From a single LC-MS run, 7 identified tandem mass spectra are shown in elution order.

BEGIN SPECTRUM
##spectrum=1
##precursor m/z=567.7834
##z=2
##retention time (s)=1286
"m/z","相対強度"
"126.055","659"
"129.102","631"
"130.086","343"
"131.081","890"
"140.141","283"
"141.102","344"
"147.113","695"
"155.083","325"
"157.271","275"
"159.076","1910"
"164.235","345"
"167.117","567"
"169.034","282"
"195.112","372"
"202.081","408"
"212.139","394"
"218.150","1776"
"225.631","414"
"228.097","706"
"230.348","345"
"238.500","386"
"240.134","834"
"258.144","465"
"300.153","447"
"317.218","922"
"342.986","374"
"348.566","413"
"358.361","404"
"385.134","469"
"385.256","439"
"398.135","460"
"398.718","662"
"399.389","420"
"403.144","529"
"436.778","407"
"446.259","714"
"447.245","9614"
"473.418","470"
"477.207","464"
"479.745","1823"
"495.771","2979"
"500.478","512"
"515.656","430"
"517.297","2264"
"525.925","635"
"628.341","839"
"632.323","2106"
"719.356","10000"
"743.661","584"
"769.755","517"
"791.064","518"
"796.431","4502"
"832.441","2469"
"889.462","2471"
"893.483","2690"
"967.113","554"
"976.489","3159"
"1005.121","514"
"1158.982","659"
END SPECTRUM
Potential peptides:
* ASSGLSDAEVAK 0.99
PTMs: none | Species: Candidatus Thiodictyon | Residues whose order the peaks leave open: A1-S2
Fragment annotation: 129.10 -> y1-H2O+ | 130.09 -> y1-NH3+ | 131.08 -> a2+ | 147.11 -> y1+ | 159.08 -> b2+ | 218.15 -> y2+ | 228.10 -> b3-H2O+ | 240.13 -> internal SGL-H2O | 258.14 -> internal SGL | 300.15 -> internal AEV | 317.22 -> y3+ | 403.14 -> internal SDAE | 446.26 -> y4+ | 479.75 -> y10-H2O++ | 517.30 -> y5+ | 632.32 -> y6+ | 719.36 -> y7+ | 832.44 -> y8+ | 889.46 -> y9+ | 976.49 -> y10+

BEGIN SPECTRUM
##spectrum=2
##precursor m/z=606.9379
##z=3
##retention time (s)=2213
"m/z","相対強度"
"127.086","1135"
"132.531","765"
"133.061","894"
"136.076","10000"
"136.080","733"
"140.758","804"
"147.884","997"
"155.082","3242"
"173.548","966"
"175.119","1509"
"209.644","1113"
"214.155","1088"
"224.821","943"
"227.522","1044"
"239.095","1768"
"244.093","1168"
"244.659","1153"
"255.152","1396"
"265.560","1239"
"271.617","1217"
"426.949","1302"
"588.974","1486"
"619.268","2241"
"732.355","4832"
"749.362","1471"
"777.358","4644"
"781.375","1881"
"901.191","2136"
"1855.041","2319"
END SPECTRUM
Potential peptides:
* RPDGTSYYM[Oxidation]LDEEAR 0.90
PTMs: oxidation on M9 | Species: Candidatus Thiodictyon | Residues whose order the peaks leave open: R1-Y7, Y8-M9, D11-A14
Fragment annotation: 136.08 -> imm Y | 175.12 -> y1+ | 619.27 -> y5+ | 732.36 -> y6+ | 749.36 -> a7+ | 777.36 -> b7+

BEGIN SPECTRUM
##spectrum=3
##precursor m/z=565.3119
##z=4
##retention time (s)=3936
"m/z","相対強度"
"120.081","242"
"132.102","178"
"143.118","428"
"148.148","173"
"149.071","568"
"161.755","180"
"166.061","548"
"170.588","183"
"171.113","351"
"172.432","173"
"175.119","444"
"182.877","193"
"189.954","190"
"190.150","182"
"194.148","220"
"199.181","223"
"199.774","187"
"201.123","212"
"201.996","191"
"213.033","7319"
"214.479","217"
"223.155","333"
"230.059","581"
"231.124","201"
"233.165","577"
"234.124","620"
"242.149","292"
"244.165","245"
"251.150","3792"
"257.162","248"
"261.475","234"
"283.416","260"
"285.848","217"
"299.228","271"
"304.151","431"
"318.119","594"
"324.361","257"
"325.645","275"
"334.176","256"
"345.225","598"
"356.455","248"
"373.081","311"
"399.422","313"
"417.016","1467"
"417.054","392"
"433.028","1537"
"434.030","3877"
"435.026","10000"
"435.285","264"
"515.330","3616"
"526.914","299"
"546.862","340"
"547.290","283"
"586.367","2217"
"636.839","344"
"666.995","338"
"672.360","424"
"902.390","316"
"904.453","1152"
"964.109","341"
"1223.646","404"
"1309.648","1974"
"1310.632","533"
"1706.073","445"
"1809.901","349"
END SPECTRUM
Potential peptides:
* LHPAAERPDTALATDLAGLAVR 0.90
PTMs: none | Species: Candidatus Thiodictyon | Residues whose order the peaks leave open: L1-H2, P3-L12, T14-L16, G18-L19, A20-V21
Fragment annotation: 175.12 -> y1+ | 223.16 -> a2+ | 242.15 -> internal LAG | 251.15 -> b2+ | 257.16 -> y2-NH3+ | 345.23 -> y3+ | 515.33 -> y5+ | 586.37 -> y6+ | 636.84 -> b12++ | 672.36 -> b13++

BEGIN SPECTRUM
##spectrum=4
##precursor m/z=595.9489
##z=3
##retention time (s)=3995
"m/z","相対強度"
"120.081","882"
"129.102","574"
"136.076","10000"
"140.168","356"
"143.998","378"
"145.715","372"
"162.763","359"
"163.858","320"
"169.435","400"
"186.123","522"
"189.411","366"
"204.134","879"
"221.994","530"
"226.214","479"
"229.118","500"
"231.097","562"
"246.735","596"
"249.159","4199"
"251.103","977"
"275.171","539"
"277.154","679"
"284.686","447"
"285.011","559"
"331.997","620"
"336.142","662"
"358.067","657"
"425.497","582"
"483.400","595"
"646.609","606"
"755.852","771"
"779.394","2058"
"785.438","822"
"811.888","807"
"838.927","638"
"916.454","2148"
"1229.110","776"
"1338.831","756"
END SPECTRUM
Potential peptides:
* YLDYDTVHFEDIAGK 0.90
PTMs: none | Species: Candidatus Thiodictyon | Residues whose order the peaks leave open: D3-V7, F9-I12, G14-K15
Fragment annotation: 120.08 -> imm F | 129.10 -> y1-H2O+ | 136.08 -> imm Y | 186.12 -> y2-H2O+ | 204.13 -> y2+ | 229.12 -> internal LD | 249.16 -> a2+ | 275.17 -> y3+ | 277.15 -> b2+ | 779.39 -> y7+ | 811.89 -> y14++ | 916.45 -> y8+

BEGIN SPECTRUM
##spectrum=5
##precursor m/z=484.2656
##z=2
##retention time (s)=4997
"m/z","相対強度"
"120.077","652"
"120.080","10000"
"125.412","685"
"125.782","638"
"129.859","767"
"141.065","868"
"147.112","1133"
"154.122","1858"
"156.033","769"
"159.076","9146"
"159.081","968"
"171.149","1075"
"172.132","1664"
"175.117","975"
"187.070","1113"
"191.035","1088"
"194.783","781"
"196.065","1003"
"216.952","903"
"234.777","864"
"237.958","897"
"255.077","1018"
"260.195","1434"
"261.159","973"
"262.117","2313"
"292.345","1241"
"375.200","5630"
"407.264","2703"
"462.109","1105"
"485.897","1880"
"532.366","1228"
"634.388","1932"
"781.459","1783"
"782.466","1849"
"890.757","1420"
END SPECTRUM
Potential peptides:
* DAFNLFLK 0.98
PTMs: none | Species: Candidatus Thiodictyon | Residues whose order the peaks leave open: D1-A2, N4-L5
Fragment annotation: 120.08 -> imm F | 147.11 -> y1+ | 159.08 -> a2+ | 187.07 -> b2+ | 260.20 -> y2+ | 261.16 -> internal LF | 262.12 -> internal FN | 375.20 -> internal FNL | 407.26 -> y3+ | 634.39 -> y5+ | 781.46 -> y6+

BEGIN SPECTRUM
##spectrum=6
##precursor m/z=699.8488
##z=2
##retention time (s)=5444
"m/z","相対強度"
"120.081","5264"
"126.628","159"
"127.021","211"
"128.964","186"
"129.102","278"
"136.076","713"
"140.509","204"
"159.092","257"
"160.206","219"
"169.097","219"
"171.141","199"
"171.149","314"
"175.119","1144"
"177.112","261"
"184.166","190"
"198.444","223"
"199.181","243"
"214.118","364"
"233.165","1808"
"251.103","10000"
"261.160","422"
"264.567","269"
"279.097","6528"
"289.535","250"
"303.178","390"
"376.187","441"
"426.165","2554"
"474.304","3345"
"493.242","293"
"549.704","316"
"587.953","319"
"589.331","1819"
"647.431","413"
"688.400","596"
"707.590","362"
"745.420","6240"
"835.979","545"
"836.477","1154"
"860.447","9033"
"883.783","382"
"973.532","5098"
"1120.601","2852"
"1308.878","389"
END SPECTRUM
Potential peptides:
* DYFLDGVDSIVR 0.99
PTMs: none | Species: Candidatus Thiodictyon | Residues whose order the peaks leave open: D1-Y2, S9-V11
Fragment annotation: 120.08 -> imm F | 136.08 -> imm Y | 175.12 -> y1+ | 233.17 -> internal FL-CO | 251.10 -> a2+ | 261.16 -> internal FL | 279.10 -> b2+ | 376.19 -> internal FLD | 426.17 -> b3+ | 474.30 -> y4+ | 589.33 -> y5+ | 688.40 -> y6+ | 745.42 -> y7+ | 860.45 -> y8+ | 973.53 -> y9+ | 1120.60 -> y10+

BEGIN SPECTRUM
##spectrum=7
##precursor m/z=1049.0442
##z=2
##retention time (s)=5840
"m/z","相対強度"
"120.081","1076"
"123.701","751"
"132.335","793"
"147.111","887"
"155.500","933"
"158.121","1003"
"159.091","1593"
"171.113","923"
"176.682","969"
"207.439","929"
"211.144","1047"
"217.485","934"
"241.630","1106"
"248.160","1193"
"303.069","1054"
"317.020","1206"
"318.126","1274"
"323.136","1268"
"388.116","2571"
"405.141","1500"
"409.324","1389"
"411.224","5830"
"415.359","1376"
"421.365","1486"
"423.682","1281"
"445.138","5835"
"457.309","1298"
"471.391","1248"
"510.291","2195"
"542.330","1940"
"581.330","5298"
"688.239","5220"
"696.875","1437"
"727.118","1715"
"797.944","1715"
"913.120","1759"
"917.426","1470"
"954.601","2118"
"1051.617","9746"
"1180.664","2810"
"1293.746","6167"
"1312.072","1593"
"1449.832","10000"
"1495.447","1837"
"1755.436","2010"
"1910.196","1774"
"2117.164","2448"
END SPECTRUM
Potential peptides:
* QEM[Oxidation]GWGVLEPLFIAVYTK 0.99
PTMs: oxidation on M3 | Species: Candidatus Thiodictyon | Residues whose order the peaks leave open: Q1-M3, G4-W5, G6-V7, P10-I13
Fragment annotation: 120.08 -> imm F | 147.11 -> y1+ | 159.09 -> imm W | 171.11 -> internal AV | 211.14 -> internal PL | 248.16 -> y2+ | 388.12 -> b3-NH3+ | 405.14 -> b3+ | 411.22 -> y3+ | 445.14 -> b4-NH3+ | 510.29 -> y4+ | 542.33 -> internal PLFIA | 581.33 -> y5+ | 688.24 -> b6-NH3+ | 917.43 -> b8+ | 1051.62 -> y9+ | 1180.66 -> y10+ | 1293.75 -> y11+ | 1449.83 -> y13+

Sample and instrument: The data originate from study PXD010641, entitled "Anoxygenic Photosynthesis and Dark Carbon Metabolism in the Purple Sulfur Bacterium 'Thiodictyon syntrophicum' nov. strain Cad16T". Sample origin: Candidatus Thiodictyon syntrophicum str. Cad16. Purple sulfur bacterium str. Cad16T cultures were incubated in dialysis bags in the Lake Cadagno chemocline for three months. Samples were taken during day (light) and night (dark) to compare the proteome by label-free quantitative proteomics. Cell pellets lysed in sodium deoxycholate, sonicated, digested with iST kit; nanoLC C18 column, Q Exactive DDA, label-free quantification with MaxQuant. The sample: strain: Cad16T; genome: GCA_002813775.1; material: cells from in situ dialysis bag culture; medium: autotrophic Pfennig's medium II; setting: Lake Cadagno chemocline, in situ. Peptides were generated by digestion with trypsin. Instrument: Q Exactive (fragmentation by HCD).